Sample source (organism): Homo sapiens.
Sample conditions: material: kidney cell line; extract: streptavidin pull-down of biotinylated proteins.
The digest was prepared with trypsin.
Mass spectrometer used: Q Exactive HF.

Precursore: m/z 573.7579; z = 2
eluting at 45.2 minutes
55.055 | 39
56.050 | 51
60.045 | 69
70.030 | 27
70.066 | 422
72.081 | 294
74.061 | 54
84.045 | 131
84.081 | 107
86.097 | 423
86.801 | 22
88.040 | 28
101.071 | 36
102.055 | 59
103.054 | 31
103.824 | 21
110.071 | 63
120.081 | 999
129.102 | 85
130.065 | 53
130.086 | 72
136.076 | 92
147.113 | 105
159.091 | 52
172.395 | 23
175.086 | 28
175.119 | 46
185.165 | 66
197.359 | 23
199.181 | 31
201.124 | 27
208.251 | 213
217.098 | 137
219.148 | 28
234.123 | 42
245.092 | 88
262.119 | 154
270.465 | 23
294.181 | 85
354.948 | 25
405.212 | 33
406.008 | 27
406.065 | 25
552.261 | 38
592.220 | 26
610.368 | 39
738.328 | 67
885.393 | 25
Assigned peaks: 84.05 imm(E-H2O); 84.08 imm(K-NH3); 102.06 imm(E); 120.08 imm(F); 129.10 y_1-H2O; 130.09 y_1-NH3; 147.11 y_1; 234.12 a_2; 245.09 b_2-NH3; 262.12 b_2; 294.18 y_2; 405.21 y_3-H2O; 552.26 y_4; 738.33 y_6; 885.39 y_7
Candidate: FNFGEEEFK
Probability: 99%
Also possible: none
Modified residues: none; Monoisotopic mass: 1145.5029 Da; Matched intensity: 45%; Bonds covered: 5 of 8; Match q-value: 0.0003; Source protein: ATP-dependent RNA helicase DDX1 (DDX1, Q92499); Residues the ladder does not order: F1-N2, G4-E5